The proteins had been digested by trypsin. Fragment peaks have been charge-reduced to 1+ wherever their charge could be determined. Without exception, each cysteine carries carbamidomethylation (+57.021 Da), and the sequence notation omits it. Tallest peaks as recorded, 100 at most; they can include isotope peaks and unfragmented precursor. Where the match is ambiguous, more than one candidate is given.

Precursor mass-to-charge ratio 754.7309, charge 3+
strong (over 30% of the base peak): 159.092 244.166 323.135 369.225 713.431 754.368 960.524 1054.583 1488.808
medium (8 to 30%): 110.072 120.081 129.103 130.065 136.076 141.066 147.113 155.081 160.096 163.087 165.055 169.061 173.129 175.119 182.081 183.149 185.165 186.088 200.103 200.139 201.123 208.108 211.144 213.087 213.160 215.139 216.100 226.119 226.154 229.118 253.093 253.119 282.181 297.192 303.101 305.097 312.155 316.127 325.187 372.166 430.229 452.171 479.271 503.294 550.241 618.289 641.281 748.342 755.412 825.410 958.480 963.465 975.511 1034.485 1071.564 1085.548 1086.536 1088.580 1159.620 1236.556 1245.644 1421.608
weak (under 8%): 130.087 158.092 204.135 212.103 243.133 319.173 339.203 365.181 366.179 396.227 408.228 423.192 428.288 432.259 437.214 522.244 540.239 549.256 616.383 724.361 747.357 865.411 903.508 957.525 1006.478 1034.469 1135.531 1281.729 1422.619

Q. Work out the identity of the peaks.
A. immonium H (110.072), immonium F (120.081), a_2+ (158.092), immonium W (159.092), immonium W isotope (160.096), b_2-NH3+ (169.061), y_1+ (175.119), b_2+ (186.088), PIA internal (282.181), b_3-NH3+ (316.127), y_3+ (319.173), PIQ internal (339.203), y_4+ (432.259), y_5+ (503.294), b_5-H2O+ (549.256), b_5-NH3+ (550.241), y_6+ (616.383), y_7+ (713.431), b_7-H2O+ (747.357), b_7-NH3+ (748.342), y_8+ (903.508), b_9-NH3+ (958.480), y_9+ (960.524), b_9+ (975.511), y_10-NH3+ (1071.564), b_10-H2O+ (1085.548), b_10-NH3+ (1086.536), y_10+ (1088.580), y_11+ (1159.620)

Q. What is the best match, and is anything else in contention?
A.
* QGFPHPTPIQAQGW(+3.99)PIALSGR [high, 90%]

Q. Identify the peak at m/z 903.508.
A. The peak at m/z 903.508 belongs to y_8+, i.e. the last 8 residues (WPIALSGR), charge 1+.

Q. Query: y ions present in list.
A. y1, y3, y4, y5, y6, y7, y8, y9, y10 and y11.

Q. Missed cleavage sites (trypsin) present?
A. Zero.

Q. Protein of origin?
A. RNA helicase (LOC118272440, A0A9R0D8X8, Spodoptera frugiperda), residues 158 to 178; it is shared, with other genes numbering 2.